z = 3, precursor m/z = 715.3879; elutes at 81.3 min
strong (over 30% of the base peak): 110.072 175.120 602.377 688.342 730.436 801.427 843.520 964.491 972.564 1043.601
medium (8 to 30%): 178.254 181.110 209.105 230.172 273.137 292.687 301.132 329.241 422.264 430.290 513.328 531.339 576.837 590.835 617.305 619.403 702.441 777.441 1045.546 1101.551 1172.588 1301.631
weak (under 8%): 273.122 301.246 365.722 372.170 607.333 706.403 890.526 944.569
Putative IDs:
#1 [+229.1629]-VTTAQLEAHYLAGGNVDR (99%)
Mods: a TMT 6/10/11-plex tag on the N-terminus; Theoretical neutral mass: 2143.1225 Da; Explained intensity: 90%; Cleavages seen: 13 of 17; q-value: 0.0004; Protein's organism: Desulfitobacterium hafniense; Order taken from the database: G13-D17
Fragment ions: 175.120 -> y1; 617.305 -> y6; 688.342 -> y7; 801.427 -> y8; 964.491 -> y9; 1101.551 -> y10; 1172.588 -> y11; 1301.631 -> y12; 329.241 -> b1; 430.290 -> b2; 531.339 -> b3; 602.377 -> b4; 730.436 -> b5; 843.520 -> b6; 972.564 -> b7; 1043.601 -> b8; 590.835 -> b9++; 273.122 -> y2-NH3; 513.328 -> b3-H2O; 301.246 -> a1; 702.441 -> a5; 944.569 -> a7; 181.110 -> internal AH-CO; 209.105 -> internal AH; 273.137 -> internal HY-CO; 301.132 -> internal HY; 372.170 -> internal AHY; 110.072 -> imm H; 230.172 -> tag ion

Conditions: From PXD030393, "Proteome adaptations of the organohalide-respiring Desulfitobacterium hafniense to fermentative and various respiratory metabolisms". Sample origin: Desulfitobacterium hafniense DCB-2. Sample details: strain: DCB-2; material: cells; extract: OFF-Gel peptide fraction; fraction: 04. Protease for the digest: trypsin. The peptide ions were fragmented by HCD; the mass spectrometer was Orbitrap Fusion Lumos.